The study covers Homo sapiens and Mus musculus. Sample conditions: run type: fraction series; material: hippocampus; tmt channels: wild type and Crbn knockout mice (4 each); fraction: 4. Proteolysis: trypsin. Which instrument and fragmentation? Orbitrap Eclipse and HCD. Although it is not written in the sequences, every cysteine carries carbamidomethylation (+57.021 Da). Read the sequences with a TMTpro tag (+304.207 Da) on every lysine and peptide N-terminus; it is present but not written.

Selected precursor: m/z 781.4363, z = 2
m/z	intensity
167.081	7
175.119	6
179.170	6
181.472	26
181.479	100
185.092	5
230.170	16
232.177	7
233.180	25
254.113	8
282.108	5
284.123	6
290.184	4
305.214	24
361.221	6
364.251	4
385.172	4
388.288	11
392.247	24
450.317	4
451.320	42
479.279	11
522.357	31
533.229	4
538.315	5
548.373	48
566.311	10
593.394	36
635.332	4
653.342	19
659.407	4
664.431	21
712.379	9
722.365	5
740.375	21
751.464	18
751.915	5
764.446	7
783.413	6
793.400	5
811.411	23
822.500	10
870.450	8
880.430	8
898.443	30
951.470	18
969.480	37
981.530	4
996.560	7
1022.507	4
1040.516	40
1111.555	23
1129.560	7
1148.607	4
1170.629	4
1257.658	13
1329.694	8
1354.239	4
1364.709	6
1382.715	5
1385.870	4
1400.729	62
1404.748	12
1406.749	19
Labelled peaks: 305.21 is whole tag; 364.25 is a1; 392.25 is b1; 451.32 is y1; 479.28 is b2; 522.36 is y2; 538.32 is a3; 566.31 is b3; 593.39 is y3; 635.33 is b4-H2O; 653.34 is b4; 664.43 is y4; 712.38 is a5; 722.37 is b5-H2O; 740.38 is b5; 751.46 is y5; 783.41 is a6; 793.40 is b6-H2O; 811.41 is b6; 822.50 is y6; 870.45 is a7; 880.43 is b7-H2O; 898.44 is b7; 951.47 is b8-H2O; 969.48 is b8; 996.56 is y8; 1022.51 is b9-H2O; 1040.52 is b9; 1111.56 is b10; 1170.63 is y10
Suggested sequence: SSSSSASAAAK
Match confidence: 99%
Could also be: -
Mods: only the fixed ones | Formula: C52[13C]14H114N14[15N]4O24 | Mass error: -1.5 ppm | Intensity explained: 52% | Cleavages seen: 10 of 10 | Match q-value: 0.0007 | From protein: Hydroxyacyl-coenzyme A dehydrogenase, mitochondrial (Hadh, Q61425) | Residues: 13-23 | Specificity: one end was not made by the enzyme